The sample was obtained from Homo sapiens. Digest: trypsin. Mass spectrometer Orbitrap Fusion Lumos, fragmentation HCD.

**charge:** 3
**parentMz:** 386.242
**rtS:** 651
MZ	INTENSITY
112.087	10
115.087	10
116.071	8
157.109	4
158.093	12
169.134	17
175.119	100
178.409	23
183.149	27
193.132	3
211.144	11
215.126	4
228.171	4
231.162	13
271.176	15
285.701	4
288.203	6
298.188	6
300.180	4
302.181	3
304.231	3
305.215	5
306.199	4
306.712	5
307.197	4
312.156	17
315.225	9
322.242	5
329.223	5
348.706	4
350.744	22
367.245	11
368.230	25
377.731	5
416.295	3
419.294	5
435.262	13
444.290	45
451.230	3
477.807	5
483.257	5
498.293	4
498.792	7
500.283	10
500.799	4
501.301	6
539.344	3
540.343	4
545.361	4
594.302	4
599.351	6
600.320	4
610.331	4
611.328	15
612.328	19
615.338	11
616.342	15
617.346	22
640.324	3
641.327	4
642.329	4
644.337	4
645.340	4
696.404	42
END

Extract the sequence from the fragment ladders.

The 3+ precursor at m/z 386.242 corresponds to a neutral mass of 1155.704 Da.

y ladder, read from the C-terminal end, beginning with water plus a proton (19.018):
y1 175.119: +156.101 = R
y2 288.203: +113.084 = L/I
y4 500.283: +212.080 = a gap that may be D + P (this step gives no order)
y5 599.351: +99.068 = V
y6 696.404: +97.053 = P
Remainder from the last y ion to MH+: 460.31 = R with the terminal +304.21

From these steps alone: [+304.2071]-RPV[gap 212.080]LR. Each L may be isoleucine.

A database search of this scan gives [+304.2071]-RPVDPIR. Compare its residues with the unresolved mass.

Gap 212.080 -> DP (212.080)
Whole peptide: calculated 1155.705 Da, measured 1155.704.

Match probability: 99%
Fragment ions:
ion	m/z
y(1)+	175.119
y(6)+	696.404
y(3)-NH3+	368.230
internal PVD	312.156
y(2)-NH3+	271.176
b(1)++	231.162
b(5)++	435.262
y(1)-NH3+	158.093
y(3)-H2O+	367.245
y(4)+	500.283
imm. R-NH3	112.087
y(2)+	288.203
y(5)+	599.351
y(4)-NH3+	483.257
b(3)++	329.223
cleaved tag	305.215
b(4)-H2O++	377.731
y(1)-H2O+	157.109
y(5)++	300.180
y(6)++	348.706
y(3)++	193.132